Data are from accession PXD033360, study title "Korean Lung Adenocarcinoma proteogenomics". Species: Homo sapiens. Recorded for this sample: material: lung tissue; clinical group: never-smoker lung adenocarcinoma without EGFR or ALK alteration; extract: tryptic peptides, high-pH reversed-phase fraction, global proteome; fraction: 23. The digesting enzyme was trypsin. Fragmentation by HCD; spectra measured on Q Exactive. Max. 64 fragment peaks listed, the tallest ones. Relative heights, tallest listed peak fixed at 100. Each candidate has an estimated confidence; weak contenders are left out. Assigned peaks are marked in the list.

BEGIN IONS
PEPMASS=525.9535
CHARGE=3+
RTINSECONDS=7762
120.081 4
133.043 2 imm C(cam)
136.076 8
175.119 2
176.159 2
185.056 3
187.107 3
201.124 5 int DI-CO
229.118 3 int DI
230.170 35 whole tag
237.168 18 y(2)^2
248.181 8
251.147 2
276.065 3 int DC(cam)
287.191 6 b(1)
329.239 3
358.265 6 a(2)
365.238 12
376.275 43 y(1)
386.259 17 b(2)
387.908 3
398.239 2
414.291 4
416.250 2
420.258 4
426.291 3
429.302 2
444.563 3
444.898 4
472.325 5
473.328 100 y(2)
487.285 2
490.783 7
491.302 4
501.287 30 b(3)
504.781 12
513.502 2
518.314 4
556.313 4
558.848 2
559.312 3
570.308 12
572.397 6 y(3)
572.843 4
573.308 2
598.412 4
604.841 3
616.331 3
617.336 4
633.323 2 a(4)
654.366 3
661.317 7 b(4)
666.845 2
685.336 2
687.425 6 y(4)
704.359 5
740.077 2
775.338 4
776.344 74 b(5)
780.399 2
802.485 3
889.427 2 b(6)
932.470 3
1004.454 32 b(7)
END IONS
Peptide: (tmt)-GVDC(cam)DIDVPK(tmt) (99%)
Mods: a TMT 6/10/11-plex tag on the N-terminus, carbamidomethylation on C4 and a TMT 6/10/11-plex tag on K10; Precursor error: +0.4 ppm; Backbone bonds with an ion: 9 of 9; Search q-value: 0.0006; Neutral mass: 1574.839 Da